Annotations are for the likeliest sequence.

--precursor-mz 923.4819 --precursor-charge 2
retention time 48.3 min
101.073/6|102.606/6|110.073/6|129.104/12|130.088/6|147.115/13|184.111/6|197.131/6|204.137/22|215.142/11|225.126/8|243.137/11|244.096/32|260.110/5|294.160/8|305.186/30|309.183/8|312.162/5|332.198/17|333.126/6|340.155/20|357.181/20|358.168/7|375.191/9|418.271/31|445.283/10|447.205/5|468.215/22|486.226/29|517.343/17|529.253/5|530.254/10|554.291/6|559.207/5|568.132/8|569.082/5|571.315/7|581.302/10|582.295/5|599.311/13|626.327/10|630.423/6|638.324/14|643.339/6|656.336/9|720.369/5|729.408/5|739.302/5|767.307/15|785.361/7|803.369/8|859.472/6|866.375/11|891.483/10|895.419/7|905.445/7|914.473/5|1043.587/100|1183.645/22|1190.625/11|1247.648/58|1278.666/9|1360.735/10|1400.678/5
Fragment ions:
mz,ion
147.115,y1
204.137,y2
305.186,y3
418.271,y4
517.343,y5
630.423,y6
1043.587,y10
1190.625,y11
1247.648,y12
1360.735,y13
243.137,b2
358.168,b3
486.226,b4
599.311,b5
656.336,b6
803.369,b7
129.104,y1-18
130.088,y1-17
1183.645,y12-64
225.126,b2-18
340.155,b3-18
468.215,b4-18
581.302,b5-18
638.324,b6-18
785.361,b7-18
215.142,a2
571.315,a5
891.483,precursor-64^2
914.473,precursor-18^2
244.096,int DQ
357.181,int LDQ
626.327,int PSNDIV
101.073,Q immonium
Leading candidate: ELDQIGM(ox)PSNDIVLTGK [0.99]
Formula: C78H132N20O29S; Mass error: +16.4 ppm; Explained intensity: 73%; Bond coverage: 12 of 16; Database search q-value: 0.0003; Measured neutral mass: 1844.949 Da; Residues the ladder does not order: E1-L2, P8-D11

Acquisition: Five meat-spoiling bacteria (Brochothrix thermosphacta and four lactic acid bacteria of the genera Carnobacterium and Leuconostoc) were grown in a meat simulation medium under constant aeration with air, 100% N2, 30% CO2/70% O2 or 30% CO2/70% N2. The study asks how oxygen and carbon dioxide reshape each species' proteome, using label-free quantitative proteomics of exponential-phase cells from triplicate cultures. Digested with trypsin. Fragment spectra were generated by HCD and measured on Q Exactive HF-X.